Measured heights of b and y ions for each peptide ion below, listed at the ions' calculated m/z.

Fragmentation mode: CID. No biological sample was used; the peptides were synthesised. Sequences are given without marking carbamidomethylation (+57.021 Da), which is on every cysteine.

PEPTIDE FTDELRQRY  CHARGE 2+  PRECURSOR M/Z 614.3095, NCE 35
182.081/8 = y1
249.123/50 = b2
311.675/14 = y4^2
338.182/42 = y2
364.150/30 = b3
368.217/450 = y5^2
432.738/1000 = y6^2
445.722/2 = b7^2
466.241/134 = y3
490.251/110 = y7^2
493.193/70 = b4
523.773/304 = b8^2
540.775/51 = y8^2
606.277/294 = b5
622.342/6 = y4
735.426/16 = y5
762.378/82 = b6
864.469/5 = y6
890.437/42 = b7
979.496/6 = y7
1046.538/8 = b8
1080.543/1 = y8

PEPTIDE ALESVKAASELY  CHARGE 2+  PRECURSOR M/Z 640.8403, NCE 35
182.081/45 = y1
185.128/16 = b2
295.165/344 = y2
314.171/42 = b3
350.205/1 = b7^2
401.203/62 = b4
424.208/39 = y3
429.240/14 = b9^2
440.742/5 = y8^2
484.258/1 = y9^2
493.761/360 = b10^2
500.271/206 = b5
511.240/479 = y4
548.780/75 = y10^2
550.303/887 = b11^2
582.277/42 = y5
605.322/9 = y11^2
628.366/52 = b6
653.314/46 = y6
699.404/86 = b7
770.441/920 = b8
781.409/426 = y7
857.473/142 = b9
880.477/59 = y8
967.509/129 = y9
986.515/1000 = b10
1096.552/98 = y10
1099.599/639 = b11

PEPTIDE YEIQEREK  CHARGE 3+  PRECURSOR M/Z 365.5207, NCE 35
138.581/1 = y2^2
147.113/41 = y1
216.632/8 = y3^2
276.155/14 = y2
281.153/7 = y4^2
293.113/185 = b2
345.182/61 = y5^2
401.725/1000 = y6^2
406.197/8 = b3
410.203/6 = b6^2
432.257/10 = y3
466.246/330 = y7^2
474.725/40 = b7^2
534.256/1 = b4
561.299/20 = y4
663.298/1 = b5
689.358/8 = y5
802.442/1 = y6
819.400/2 = b6

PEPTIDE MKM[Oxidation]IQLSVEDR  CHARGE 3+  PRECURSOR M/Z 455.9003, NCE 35
130.575/3 = b2^2
145.577/1 = y2^2
175.119/72 = y1
210.098/6 = y3^2
259.632/155 = y4^2
260.143/155 = b2
290.146/153 = y2
303.148/214 = y5^2
324.664/282 = b5^2
359.690/257 = y6^2
381.206/408 = b6^2
407.178/67 = b3
419.188/844 = y3
423.719/79 = y7^2
424.722/333 = b7^2
474.256/200 = b8^2
480.261/20 = y8^2
518.257/891 = y4
520.262/127 = b4
538.778/88 = b9^2
553.779/203 = y9^2
596.291/65 = b10^2
605.289/1000 = y5
617.827/352 = y10^2
648.321/230 = b5
718.373/449 = y6
761.405/128 = b6
846.432/5 = y7
848.437/55 = b7
947.505/11 = b8
959.516/1 = y8
1106.551/2 = y9

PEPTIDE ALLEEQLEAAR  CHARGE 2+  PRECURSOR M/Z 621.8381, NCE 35
175.119/10 = y1
185.128/56 = b2
246.156/126 = y2
280.164/1 = y5^2
298.213/120 = b3
317.193/405 = y3
344.193/1 = y6^2
427.255/153 = b4
446.236/500 = y4
473.235/12 = y8^2
529.777/1000 = y9^2
556.298/134 = b5
559.320/289 = y5
586.320/55 = y10^2
684.356/173 = b6
687.378/308 = y6
797.440/332 = b7
816.421/546 = y7
926.483/322 = b8
945.464/525 = y8
997.520/182 = b9
1058.548/269 = y9
1068.557/190 = b10

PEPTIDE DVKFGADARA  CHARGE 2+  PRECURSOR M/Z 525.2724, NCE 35
215.103/10 = b2
246.156/45 = y2
252.132/1 = y5^2
274.147/3 = b5^2
280.643/1 = y6^2
317.193/763 = y3
343.198/65 = b3
367.179/1 = b7^2
418.225/806 = y8^2
432.220/46 = y4
467.759/1000 = y9^2
480.749/122 = b9^2
490.266/263 = b4
503.257/58 = y5
547.287/17 = b5
560.279/480 = y6
618.325/61 = b6
707.347/809 = y7
733.352/447 = b7
804.389/2 = b8
835.442/53 = y8
960.490/1 = b9

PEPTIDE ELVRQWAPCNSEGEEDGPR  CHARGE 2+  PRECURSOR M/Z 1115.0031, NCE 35
329.193/698 = y3
444.220/51 = y4
498.303/92 = b4
545.226/32 = y10^2
573.263/152 = y5
625.241/21 = y11^2
626.362/61 = b5
627.806/8 = b10^2
671.322/27 = b11^2
702.305/20 = y6
709.286/32 = y13^2
735.843/18 = b12^2
759.327/468 = y7
802.326/42 = y14^2
812.441/75 = b6
883.478/273 = b7
888.369/49 = y8
893.397/8 = b15^2
944.406/57 = y16^2
950.910/66 = b16^2
975.401/152 = y9
980.531/15 = b8
993.940/71 = y17^2
1027.947/44 = b18^2
1050.482/462 = y18^2
1089.444/81 = y10
1140.562/15 = b9
1254.605/83 = b10
1341.637/24 = b11
1346.528/274 = y12
1417.565/185 = y13
1470.679/349 = b12
1527.701/87 = b13
1603.644/45 = y14
1656.744/88 = b14
1731.703/58 = y15
1785.786/127 = b15
1900.813/1000 = b16
1957.834/39 = b17